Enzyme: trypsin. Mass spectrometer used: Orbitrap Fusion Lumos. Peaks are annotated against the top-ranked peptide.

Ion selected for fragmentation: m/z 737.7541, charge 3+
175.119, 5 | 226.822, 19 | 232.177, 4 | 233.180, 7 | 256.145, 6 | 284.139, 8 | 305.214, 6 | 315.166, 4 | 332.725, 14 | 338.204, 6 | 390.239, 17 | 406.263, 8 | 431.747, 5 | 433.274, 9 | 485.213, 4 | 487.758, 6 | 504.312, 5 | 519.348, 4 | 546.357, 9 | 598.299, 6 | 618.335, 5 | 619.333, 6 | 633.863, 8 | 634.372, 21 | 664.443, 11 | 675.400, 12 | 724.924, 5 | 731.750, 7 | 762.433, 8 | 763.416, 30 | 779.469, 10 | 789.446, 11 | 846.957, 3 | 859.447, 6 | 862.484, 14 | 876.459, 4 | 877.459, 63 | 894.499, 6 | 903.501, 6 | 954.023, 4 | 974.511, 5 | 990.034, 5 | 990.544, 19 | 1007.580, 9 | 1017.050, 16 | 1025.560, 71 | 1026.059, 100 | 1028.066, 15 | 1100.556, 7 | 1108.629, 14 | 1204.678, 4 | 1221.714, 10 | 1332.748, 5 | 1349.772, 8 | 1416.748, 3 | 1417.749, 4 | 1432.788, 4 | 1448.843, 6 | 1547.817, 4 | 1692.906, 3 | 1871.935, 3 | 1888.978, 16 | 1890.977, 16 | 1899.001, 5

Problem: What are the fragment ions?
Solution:
  175.119 y1+ +R
  664.443 y3+ +K(+304.21)G
  332.725 y3++
  779.469 y4+ +D
  390.239 y4++
  894.499 y5+ +D
  1007.580 y6+ +L
  1108.629 y7+ +T
  1221.714 y8+ +L
  1349.772 y9+ +Q
  1448.843 y10+ +V
  724.924 y10++
  789.446 y11++ +E
  1692.906 y12+ +D
  846.957 y12++
  903.501 y13++ +L
  406.263 b1+ +(+304.21)-T
  519.348 b2+ +L
  634.372 b3+ +D
  763.416 b4+ +E
  862.484 b5+ +V
  990.544 b6+ +Q
  1204.678 b8+ +LT
  1432.788 b10+ +LD
  1547.817 b11+ +D
  1332.748 y9-NH3+
  731.750 p-H2O+++
  305.214 whole tag

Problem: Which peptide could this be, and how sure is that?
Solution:
1. (+304.21)-TLDEVQLTLDDK(+304.21)GR (99%)

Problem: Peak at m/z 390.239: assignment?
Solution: Peak at m/z 390.239, assigned y4++: the last 4 residues (DKGR), charge 2+.

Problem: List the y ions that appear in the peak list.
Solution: y1, y3, y4, y5, y6, y7, y8, y9, y10, y11, y12 and y13.

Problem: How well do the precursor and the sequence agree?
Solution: The theoretical m/z is 737.7541, which gives an error of +0.1 ppm.

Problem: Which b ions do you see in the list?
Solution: b1, b2, b3, b4, b5, b6, b8, b10 and b11.